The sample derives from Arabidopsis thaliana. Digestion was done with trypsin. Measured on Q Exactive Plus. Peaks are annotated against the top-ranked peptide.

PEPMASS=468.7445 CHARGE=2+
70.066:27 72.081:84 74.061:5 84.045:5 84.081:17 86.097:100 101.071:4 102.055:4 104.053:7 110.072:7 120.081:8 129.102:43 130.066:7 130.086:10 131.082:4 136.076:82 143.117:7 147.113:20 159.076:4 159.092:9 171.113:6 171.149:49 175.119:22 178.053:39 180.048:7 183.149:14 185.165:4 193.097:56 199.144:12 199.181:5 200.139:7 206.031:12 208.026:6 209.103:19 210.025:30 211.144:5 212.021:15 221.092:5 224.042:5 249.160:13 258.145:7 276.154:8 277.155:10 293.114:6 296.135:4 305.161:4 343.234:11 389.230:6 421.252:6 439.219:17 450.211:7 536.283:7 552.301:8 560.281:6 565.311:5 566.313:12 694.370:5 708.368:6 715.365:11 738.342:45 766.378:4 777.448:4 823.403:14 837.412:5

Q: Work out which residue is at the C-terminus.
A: Arginine, written R.

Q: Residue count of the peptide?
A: The peptide has 8 residues.

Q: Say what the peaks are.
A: 72.081 (imm(V)) | 120.081 (imm(F)) | 171.149 (a2) | 175.119 (y1) | 199.144 (b2) | 305.161 (y2-NH3) | 421.252 (y3) | 536.283 (y4) | 738.342 (y6) | 837.412 (y7)

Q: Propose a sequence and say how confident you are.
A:
1) VVSDDVFR [0.99]

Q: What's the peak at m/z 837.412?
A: Ion y7 is the peak at m/z 837.412: the last 7 residues (VSDDVFR), charge 1+.

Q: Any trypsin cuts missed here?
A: Missed cleavages: none.

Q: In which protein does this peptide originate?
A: T23J18.15 (Q9LPY6), residues 103 to 110; it is shared, with other genes numbering 2.

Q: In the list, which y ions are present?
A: y1, y3, y4, y6 and y7.